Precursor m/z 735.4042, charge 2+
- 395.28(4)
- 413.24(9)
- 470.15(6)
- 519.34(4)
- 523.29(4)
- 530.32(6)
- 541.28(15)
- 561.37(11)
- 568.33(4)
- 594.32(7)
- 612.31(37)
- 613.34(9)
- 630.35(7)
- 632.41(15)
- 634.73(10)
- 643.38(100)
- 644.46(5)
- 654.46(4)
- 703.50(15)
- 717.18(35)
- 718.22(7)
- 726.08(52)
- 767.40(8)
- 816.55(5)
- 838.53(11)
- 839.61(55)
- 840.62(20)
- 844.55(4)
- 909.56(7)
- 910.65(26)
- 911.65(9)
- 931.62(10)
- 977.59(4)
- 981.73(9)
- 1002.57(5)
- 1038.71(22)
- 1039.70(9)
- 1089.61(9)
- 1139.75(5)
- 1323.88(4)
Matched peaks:
643.38	y(13)++
726.08	p-H2O++
632.41	y(6)
703.50	y(7)
838.53	b(9)
561.37	y(5)
931.62	y(9)
1089.61	y(11)
767.40	b(8)
909.56	b(10)
816.55	y(8)
1002.57	y(10)
1323.88	b(14)
654.46	b(7)
Matches:
1) ALPVSADLAANQTAK (near certain)
Chemical formula: C63H108N18O22; Calculated mass: 1468.7886 Da; Intensity explained: 44%; Cleavages seen: 9 of 14; Protein: Purine nucleoside phosphorylase YlmD (ylmD, O31726); Location: 203-217; Organism: Bacillus subtilis; Observed mass: 1468.794 Da

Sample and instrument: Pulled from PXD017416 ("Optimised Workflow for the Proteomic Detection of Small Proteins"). Taxon: Bacillus subtilis subsp. subtilis str. 168. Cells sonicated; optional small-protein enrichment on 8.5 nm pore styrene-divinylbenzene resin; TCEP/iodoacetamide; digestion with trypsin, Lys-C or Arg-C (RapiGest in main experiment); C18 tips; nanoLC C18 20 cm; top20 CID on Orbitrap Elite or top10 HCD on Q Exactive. Sample details: strain: 168 trp+; material: cells; extract: trypsin digest; method: LTQ Orbitrap Elite, CID. Digestion was done with trypsin. Fragmentation by CID. Fragment m/z values are accurate only to about 0.5.